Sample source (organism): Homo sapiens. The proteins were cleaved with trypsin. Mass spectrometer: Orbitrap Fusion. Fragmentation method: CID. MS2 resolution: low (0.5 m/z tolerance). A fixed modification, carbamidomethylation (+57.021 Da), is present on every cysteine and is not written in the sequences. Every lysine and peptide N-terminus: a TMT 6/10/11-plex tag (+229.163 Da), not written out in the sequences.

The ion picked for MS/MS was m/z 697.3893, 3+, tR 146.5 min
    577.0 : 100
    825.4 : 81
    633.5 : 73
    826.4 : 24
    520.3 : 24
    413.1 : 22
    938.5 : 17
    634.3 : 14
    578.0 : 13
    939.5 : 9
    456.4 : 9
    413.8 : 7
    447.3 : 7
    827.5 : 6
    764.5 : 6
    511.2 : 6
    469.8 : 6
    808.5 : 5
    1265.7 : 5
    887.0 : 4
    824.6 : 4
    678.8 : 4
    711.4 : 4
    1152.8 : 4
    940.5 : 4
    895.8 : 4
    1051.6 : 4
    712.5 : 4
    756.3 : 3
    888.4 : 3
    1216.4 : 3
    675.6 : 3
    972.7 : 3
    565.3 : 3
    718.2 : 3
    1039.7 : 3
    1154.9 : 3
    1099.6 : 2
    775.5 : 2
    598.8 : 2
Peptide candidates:
1. SPALLLSQLLPYM[Oxidation]ENR (0.99)
Modified residues: oxidation on M13 | Formula: C91[13C]4H157N22[15N]O27S | Theoretical neutral mass: 2089.1445 Da | Precursor error: +0.8 ppm | Bonds covered: 7 of 15 | From protein: Dehydrogenase/reductase SDR family member 2, mitochondrial (DHRS2, Q13268)
Assignments: b6 2+ or y6 2+ at 413.1; b7 2+ at 456.4; y7 2+ at 469.8; b8 2+ at 520.3; y4 at 565.3; b9 2+ at 577.0; b10 2+ at 633.5; b5 at 711.4; b6 at 824.6; y6 at 825.4; y6 isotope at 826.4; y7 at 938.5; y7 isotope at 939.5; b8 at 1039.7; y8 at 1051.6; b9 at 1152.8; b10 at 1265.7